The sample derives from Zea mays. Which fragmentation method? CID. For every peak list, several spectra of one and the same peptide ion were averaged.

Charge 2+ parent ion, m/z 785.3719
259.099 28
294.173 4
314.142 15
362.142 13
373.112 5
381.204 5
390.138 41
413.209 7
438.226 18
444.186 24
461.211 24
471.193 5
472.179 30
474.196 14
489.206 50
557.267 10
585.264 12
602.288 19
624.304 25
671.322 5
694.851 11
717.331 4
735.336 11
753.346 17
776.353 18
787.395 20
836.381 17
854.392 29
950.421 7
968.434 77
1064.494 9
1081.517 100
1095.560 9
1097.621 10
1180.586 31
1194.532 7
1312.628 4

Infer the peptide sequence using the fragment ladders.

The precursor ion at m/z 785.3719 carries charge 2+, so its neutral mass is 1568.729 Da.

Reading from the C-terminal end, the y series starts at water plus a proton (19.018):
y2 294.173: +275.155 = tentatively F + K, order unknown
y3 381.204: +87.031 = S
y4 438.226: +57.022 = G
y5 624.304: +186.078 = W
y6 753.346: +129.042 = E
y7 854.392: +101.046 = T
y8 968.434: +114.042 = N
y9 1081.517: +113.083 = L/I
y10 1180.586: +99.069 = V
Delta mass, final y ion to intact peptide (MH+): 389.15 = a gap of unknown composition

Start at 1.007 (a proton) and follow the b series from the N-terminus:
b ion 259.099: +258.092 = a gap consistent with E + E
b ion 390.138: +131.039 = M
b ion 489.206: +99.068 = V
b ion 602.288: +113.082 = L/I

Sequence with mass gaps: {258.092}MVLNTEWGS{275.155}. Any L could be I.

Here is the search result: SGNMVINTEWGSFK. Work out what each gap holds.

Gap 258.092 -> SGN (258.096)
Gap 275.155 -> FK (275.163)
Whole peptide: calculated 1568.729 Da, measured 1568.729.

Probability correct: 99%
Fragment annotation: 259.099 b(3)+, 294.173 y(2)+, 362.142 a(4)+, 373.112 b(4)-NH3+, 381.204 y(3)+, 390.138 b(4)+, 438.226 y(4)+, 461.211 a(5)+, 471.193 b(5)-H2O+, 472.179 b(5)-NH3+, 474.196 TEWG internal, 489.206 b(5)+, 585.264 b(6)-NH3+, 602.288 b(6)+, 624.304 y(5)+, 735.336 y(6)-H2O+, 753.346 y(6)+, 776.353 precursor-H2O++, 836.381 y(7)-H2O+, 854.392 y(7)+, 950.421 y(8)-H2O+, 968.434 y(8)+, 1064.494 y(9)-NH3+, 1081.517 y(9)+, 1180.586 y(10)+